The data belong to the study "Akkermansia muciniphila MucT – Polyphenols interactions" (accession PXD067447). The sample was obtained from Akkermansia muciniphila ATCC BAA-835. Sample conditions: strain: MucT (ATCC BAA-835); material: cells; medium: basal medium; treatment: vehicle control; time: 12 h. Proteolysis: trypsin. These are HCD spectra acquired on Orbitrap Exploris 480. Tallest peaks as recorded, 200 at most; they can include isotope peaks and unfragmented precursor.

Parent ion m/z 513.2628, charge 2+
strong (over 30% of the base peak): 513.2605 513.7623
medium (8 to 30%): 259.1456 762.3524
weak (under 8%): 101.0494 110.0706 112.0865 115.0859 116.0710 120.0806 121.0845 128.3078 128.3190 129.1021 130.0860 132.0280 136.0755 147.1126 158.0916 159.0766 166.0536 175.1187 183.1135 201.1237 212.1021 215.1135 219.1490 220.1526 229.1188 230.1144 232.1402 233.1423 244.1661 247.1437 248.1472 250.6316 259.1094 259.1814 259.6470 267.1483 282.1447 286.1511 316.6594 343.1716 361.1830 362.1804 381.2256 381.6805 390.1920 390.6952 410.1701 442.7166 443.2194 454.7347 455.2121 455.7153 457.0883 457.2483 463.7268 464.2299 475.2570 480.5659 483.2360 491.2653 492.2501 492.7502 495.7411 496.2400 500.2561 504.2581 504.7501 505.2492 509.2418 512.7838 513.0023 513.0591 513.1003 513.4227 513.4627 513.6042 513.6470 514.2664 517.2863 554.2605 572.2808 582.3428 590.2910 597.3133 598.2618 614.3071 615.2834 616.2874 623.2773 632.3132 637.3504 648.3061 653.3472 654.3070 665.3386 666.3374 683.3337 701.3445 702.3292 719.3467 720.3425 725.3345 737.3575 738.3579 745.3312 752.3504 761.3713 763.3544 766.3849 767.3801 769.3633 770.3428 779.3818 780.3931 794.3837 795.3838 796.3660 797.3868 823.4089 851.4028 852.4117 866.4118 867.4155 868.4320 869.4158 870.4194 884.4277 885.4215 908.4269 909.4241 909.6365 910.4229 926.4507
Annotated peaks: 112.0865 Imm-R-NH3 | 120.0806 Imm-F | 121.0845 Imm-F isotope | 158.0916 y1-NH3 | 175.1187 y1 | 215.1135 y2-NH3 | 219.1490 a2 | 220.1526 a2 isotope | 232.1402 y2 | 233.1423 y2 isotope | 247.1437 b2 | 248.1472 b2 isotope | 250.6316 y4-NH3^2+ | 259.1456 y4^2+ | 259.6470 y4^2+ isotope | 286.1511 internal RE | 316.6594 y5^2+ | 343.1716 y3-H2O | 361.1830 y3 | 381.6805 y6-NH3^2+ | 390.1920 y6^2+ | 390.6952 y6^2+ isotope | 410.1701 internal FFD | 455.2121 y7-NH3^2+ | 455.7153 y7-NH3^2+ isotope | 463.7268 y7^2+ | 464.2299 y7^2+ isotope | 500.2561 y4-NH3 | 504.2581 precursor-H2O^2+ | 504.7501 precursor-NH3^2+ | 505.2492 precursor-NH3^2+ isotope | 509.2418 b4 | 513.2605 precursor^2+ | 517.2863 y4 | 614.3071 y5-H2O | 615.2834 y5-NH3 | 616.2874 y5-NH3 isotope | 632.3132 y5 | 648.3061 b5-NH3 | 665.3386 b5 | 666.3374 b5 isotope | 761.3713 y6-H2O | 762.3524 y6-NH3 | 763.3544 y6-NH3 isotope | 766.3849 a6 | 779.3818 y6 | 794.3837 b6 | 795.3838 b6 isotope | 823.4089 a7 | 851.4028 b7 | 852.4117 b7 isotope | 908.4269 y7-H2O | 909.4241 y7-NH3 | 910.4229 y7-NH3 isotope | 926.4507 y7
Plausible peptides:
1. VFFDREGR (very strong)
PTMs: none; Explained intensity: 74%; Protein's organism: Akkermansia muciniphila; Stretches of unproven order: none